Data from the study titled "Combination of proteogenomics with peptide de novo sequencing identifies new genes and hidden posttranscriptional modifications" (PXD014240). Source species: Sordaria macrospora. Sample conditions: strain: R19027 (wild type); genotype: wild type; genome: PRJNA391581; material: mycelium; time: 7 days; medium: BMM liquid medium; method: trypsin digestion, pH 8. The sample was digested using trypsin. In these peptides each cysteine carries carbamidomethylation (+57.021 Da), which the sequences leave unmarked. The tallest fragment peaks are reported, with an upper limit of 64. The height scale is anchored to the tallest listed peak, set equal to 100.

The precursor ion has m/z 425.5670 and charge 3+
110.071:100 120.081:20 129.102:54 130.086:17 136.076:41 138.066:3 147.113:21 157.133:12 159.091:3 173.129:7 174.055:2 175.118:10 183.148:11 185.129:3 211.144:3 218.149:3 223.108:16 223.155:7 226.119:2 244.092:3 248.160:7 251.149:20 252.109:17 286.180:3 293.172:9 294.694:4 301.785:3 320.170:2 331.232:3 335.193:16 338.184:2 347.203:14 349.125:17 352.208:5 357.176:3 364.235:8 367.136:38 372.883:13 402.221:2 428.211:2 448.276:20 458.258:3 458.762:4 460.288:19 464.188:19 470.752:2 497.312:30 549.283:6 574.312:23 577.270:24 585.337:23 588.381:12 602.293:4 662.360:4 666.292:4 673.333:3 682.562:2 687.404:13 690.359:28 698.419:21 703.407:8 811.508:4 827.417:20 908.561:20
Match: HNDPLLHLSTK, almost certain, 99%
PTMs: none; Formula: C56H91N17O17; Mass error: +1.0 ppm; Share of listed intensity explained: 64%; Source protein: Uncharacterized protein (SMACR_08181, A0A8S8ZHA7); Measured neutral mass: 1273.679 Da
Annotated peaks: 110.071: imm H, 129.102: y1-H2O, 367.136: b3, 690.359: b6, 577.270: b5, 585.337: y5, 147.113: y1, 698.419: y6, 827.417: b7, 448.276: y4, 251.149: int LH, 908.561: y8, 464.188: b4, 349.125: b3-H2O, 130.086: y1-NH3, 252.109: b2, 335.193: y3, 183.148: int PL-CO, 293.172: y5^2, 364.235: int LLH, 248.160: y2, 223.155: int LH-CO, 811.508: y7, 662.360: a6, 211.144: int PL, 673.333: b6-NH3, 320.170: int HLS-H2O, 470.752: b8^2, 338.184: int HLS